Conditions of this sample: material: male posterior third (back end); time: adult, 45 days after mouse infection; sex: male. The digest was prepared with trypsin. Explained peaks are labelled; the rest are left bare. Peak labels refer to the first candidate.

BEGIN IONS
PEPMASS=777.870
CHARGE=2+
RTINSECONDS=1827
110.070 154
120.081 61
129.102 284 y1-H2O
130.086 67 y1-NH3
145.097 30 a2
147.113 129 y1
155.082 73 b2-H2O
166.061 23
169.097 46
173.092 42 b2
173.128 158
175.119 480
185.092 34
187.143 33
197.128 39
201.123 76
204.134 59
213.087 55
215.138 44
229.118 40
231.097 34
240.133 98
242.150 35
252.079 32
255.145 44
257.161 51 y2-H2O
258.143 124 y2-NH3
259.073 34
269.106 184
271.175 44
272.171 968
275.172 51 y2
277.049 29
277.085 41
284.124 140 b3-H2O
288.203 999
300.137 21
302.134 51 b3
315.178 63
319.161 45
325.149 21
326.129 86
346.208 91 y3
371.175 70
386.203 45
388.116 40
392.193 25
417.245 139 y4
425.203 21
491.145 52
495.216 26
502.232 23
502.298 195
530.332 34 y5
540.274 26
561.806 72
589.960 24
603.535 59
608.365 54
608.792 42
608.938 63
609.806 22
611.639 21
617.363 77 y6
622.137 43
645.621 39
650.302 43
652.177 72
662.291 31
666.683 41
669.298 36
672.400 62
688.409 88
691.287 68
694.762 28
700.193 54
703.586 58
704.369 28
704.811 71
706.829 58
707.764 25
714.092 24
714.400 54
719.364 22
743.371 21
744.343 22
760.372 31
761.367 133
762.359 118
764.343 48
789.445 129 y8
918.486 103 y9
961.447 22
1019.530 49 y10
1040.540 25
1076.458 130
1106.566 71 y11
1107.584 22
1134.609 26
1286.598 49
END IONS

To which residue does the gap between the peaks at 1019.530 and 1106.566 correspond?
The spacing comes out at 87.036. That corresponds to serine (S), residue mass 87.032.

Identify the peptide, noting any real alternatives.
ATEM(+15.99)STQ(+0.98)TASLAAQK, probability 99%